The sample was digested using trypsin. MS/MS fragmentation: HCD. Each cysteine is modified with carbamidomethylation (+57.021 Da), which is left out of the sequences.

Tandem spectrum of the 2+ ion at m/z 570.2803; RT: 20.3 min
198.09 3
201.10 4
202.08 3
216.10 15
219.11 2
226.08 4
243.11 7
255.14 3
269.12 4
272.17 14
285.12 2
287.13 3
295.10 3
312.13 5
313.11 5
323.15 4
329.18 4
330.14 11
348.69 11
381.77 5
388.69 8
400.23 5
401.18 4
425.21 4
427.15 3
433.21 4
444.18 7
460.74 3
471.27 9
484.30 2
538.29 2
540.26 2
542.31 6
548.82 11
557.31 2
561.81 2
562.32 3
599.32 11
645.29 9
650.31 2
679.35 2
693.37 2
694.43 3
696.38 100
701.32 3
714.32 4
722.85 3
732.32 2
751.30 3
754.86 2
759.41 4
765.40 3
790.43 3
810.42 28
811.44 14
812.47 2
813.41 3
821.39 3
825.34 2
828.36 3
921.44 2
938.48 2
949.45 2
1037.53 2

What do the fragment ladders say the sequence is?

For the precursor at m/z 570.2803 in charge state 2+, the neutral mass is 1138.546 Da.

Take water plus a proton (19.018) as the start and read the y series from the C-terminus:
y2 272.17: +253.15 = a gap that may be P + R (this step gives no order)
y3 400.23: +128.06 = Q
y4 471.27: +71.04 = A
y5 542.31: +71.04 = A
y6 599.32: +57.01 = G
y7 696.38: +97.06 = P
y8 810.42: +114.04 = N
y9 938.48: +128.06 = Q
Going from the last y ion to the whole peptide (MH+): 201.07 = a gap that may be N + S (this step gives no order)

b ions read from the N-terminal end; the starting point is a proton (1.007):
b2 202.08: +201.07 = a gap that may be N + S (this step gives no order)
b3 330.14: +128.06 = Q
b4 444.18: +114.04 = N

Result: (201.07 Da)QNPGAAQ(253.15 Da), incomplete where a mass is shown.

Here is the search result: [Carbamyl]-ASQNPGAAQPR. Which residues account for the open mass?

201.07: [Carbamyl]-AS, 201.075 by calculation
253.15: PR, 253.154 by calculation
Peptide mass: 1138.548 Da (calculated).

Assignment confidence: almost certain, 99%
Marked peaks: int. SQ-H2O = 198.09 | b2 = 202.08 | int. SQ = 216.10 | int. QN = 243.11 | y2-NH3 = 255.14 | int. NPG = 269.12 | y2 = 272.17 | b3-H2O = 312.13 | b3-NH3 = 313.11 | b3 = 330.14 | y7++ = 348.69 | y3 = 400.23 | int. PGAAQ = 425.21 | b4-NH3 = 427.15 | b4 = 444.18 | y4 = 471.27 | y5 = 542.31 | y6 = 599.32 | y7-NH3 = 679.35 | y7 = 696.38 | y8 = 810.42 | y9-NH3 = 921.44 | y9 = 938.48